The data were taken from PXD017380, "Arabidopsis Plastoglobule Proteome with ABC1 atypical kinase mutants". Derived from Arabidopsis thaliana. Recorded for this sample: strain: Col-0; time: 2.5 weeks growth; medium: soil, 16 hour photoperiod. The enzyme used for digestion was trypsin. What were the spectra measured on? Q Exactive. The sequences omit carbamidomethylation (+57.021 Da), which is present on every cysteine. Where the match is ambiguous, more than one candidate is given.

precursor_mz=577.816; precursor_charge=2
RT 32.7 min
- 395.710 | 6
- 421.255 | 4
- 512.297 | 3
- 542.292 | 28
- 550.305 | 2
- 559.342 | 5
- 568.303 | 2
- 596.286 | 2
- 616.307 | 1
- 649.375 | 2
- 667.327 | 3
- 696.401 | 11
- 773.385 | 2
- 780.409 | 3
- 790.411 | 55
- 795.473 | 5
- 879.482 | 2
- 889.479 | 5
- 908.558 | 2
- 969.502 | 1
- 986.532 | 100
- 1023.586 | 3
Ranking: {"MDLVHALVEK": "99%"}
Elemental formula: C51H87N13O15S
Calculated mass: 1153.6165 Da
Intensity explained: 15%
Backbone bonds with an ion: 8 of 9
Observed mass: 1153.617 Da
Marked peaks:
- 395.710 | 6 "?"
- 421.255 | 4 "?"
- 512.297 | 3 "y9 2+"
- 542.292 | 28 "?"
- 550.305 | 2 "?"
- 559.342 | 5 "y5"
- 568.303 | 2 "?"
- 596.286 | 2 "b5"
- 616.307 | 1 "?"
- 649.375 | 2 "?"
- 667.327 | 3 "b6"
- 696.401 | 11 "y6"
- 773.385 | 2 "?"
- 780.409 | 3 "b7"
- 790.411 | 55 "?"
- 795.473 | 5 "y7"
- 879.482 | 2 "b8"
- 889.479 | 5 "?"
- 908.558 | 2 "y8"
- 969.502 | 1 "?"
- 986.532 | 100 "?"
- 1023.586 | 3 "y9"